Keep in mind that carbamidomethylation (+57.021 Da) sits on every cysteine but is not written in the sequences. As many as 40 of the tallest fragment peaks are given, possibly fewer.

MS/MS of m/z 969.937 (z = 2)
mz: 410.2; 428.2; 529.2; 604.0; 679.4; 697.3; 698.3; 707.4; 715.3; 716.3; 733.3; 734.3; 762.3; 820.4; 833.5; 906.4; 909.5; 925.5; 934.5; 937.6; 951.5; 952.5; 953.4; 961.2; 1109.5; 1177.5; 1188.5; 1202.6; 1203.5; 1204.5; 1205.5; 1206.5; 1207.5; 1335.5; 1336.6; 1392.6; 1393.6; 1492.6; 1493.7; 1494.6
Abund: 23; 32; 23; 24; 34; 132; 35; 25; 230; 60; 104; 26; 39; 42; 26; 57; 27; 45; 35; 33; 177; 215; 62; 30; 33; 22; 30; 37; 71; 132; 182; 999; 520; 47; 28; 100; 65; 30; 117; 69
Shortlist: {"SSATVTGEPPSYSSGSDSSK(+8)": "90%"}
Calculated monoisotopic mass: 1937.8582 Da
Matched intensity: 68%
Bond coverage: 7 of 19
Protein: Nuclear pore complex protein Nup214 (NUP214, P35658)
Residues: 491-510
Neutral mass: 1937.859 Da
Order taken from the database: S1-V5, P10-S11, S13-K20
Fragment annotation:
  762.3 y8+
  925.5 y9+
  1109.5 y11+
  1206.5 y12+
  604.0 y12++
  1335.5 y13+
  1392.6 y14+
  697.3 y14++
  1493.7 y15+
  733.3 b8+
  1177.5 b12+
  1188.5 y12-H2O+
  428.2 b5-H2O+
  529.2 b6-H2O+
  715.3 b8-H2O+
  909.5 b10-H2O+
  734.3 b8+ isotope
  1207.5 y12+ isotope
  1336.6 y13+ isotope
  1393.6 y14+ isotope
  1494.6 y15+ isotope

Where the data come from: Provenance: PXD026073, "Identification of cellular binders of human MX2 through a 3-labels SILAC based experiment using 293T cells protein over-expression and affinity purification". The sample was obtained from Homo sapiens. Recorded for this sample: strain: 293T; material: cell lysate; extract: streptavidin affinity purification. The digestion used trypsin. Spectra were acquired on LTQ Orbitrap Velos. Low-resolution MS/MS; allow 0.5 m/z on fragment masses.